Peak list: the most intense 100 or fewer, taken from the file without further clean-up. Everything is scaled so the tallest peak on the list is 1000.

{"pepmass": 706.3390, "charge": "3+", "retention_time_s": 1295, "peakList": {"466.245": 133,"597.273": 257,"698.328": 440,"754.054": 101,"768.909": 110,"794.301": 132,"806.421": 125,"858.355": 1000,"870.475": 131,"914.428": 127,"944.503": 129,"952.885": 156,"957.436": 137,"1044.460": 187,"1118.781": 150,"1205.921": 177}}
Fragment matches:
466.245: y4
597.273: y5
698.328: y6
858.355: y7
957.436: y8
1044.460: y9
944.503: b9
Best hit: VLTKTATNDESVC[+57.0215]TMFGSR
Certainty: 90%
Formula: C87H145N25O32S2
Residues whose order the peaks leave open: V1-D9, F16-R19

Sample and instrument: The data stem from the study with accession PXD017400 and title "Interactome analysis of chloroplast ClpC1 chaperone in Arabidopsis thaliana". The analysed material came from Arabidopsis thaliana. Sample conditions: material: rosette leaf, StrepTactin affinity eluate. Enzyme used for proteolysis: trypsin. The instrument used was Q Exactive.